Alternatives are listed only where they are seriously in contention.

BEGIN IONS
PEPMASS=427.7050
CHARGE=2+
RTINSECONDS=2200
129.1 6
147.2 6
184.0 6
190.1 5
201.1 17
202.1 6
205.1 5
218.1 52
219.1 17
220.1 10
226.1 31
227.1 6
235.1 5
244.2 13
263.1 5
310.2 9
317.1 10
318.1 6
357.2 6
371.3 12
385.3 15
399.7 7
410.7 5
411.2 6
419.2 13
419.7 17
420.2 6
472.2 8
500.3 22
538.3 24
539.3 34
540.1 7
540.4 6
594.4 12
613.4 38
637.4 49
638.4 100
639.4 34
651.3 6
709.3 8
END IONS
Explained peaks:
129.1 y(1)-H2O
147.2 y(1)
190.1 a(2)
201.1 b(2)-NH3
218.1 b(2)
310.2 y(2)
317.1 b(3)
419.7 precursor-NH3^2
538.3 y(4)
637.4 y(5)
Proposed peptide: GC[+57.0215]VDLYK, probability 98%
Mass error: -5.8 ppm
Share of listed intensity explained: 30%
Taxon: Prymnesium parvum
Precursor neutral mass: 853.395 Da

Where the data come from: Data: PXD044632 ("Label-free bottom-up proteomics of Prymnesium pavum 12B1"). The sample was sourced from Prymnesium parvum. Recorded for this sample: strain: 12B1; material: lyophilized cell pellet; extract: tryptic peptides (urea/SDS lysate). Peptides were produced with trypsin as the protease. The instrument was Orbitrap Fusion, and the fragmentation method was CID. Fragment tolerance: 0.5 m/z.